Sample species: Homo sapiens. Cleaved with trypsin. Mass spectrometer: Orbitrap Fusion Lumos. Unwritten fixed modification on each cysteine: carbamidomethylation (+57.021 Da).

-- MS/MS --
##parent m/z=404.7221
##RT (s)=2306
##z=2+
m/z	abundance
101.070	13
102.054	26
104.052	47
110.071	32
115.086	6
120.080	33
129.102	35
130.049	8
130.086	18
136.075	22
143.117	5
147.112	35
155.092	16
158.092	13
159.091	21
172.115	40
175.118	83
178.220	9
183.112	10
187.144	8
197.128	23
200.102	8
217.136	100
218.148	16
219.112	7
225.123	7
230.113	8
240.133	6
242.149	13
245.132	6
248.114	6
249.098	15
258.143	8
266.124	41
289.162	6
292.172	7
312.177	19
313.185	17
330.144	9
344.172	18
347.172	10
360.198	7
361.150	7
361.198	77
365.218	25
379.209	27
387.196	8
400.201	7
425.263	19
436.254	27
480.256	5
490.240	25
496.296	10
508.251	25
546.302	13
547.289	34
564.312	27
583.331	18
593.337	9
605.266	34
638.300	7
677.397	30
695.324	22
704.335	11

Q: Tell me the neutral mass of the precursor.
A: Result 807.430 Da; calc: (m/z − 1.00728) × 2.

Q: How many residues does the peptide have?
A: Its length is 7 residues.

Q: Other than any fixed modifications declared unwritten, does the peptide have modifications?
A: No.

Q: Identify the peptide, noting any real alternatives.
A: MLQAFAK - 99%

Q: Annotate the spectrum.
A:
217.136  a2
104.052  M immonium
129.102  y1-18
147.112  y1
547.289  y5-17
120.080  F immonium
677.397  y6
436.254  y4
564.312  y5
365.218  y3
130.086  y1-17
313.185  int. LQA
218.148  y2
101.070  Q immonium
347.172  int. QAF
245.132  b2

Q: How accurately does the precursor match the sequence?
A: Calculated m/z: 404.7229; error: -2.0 ppm.

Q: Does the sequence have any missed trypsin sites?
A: None.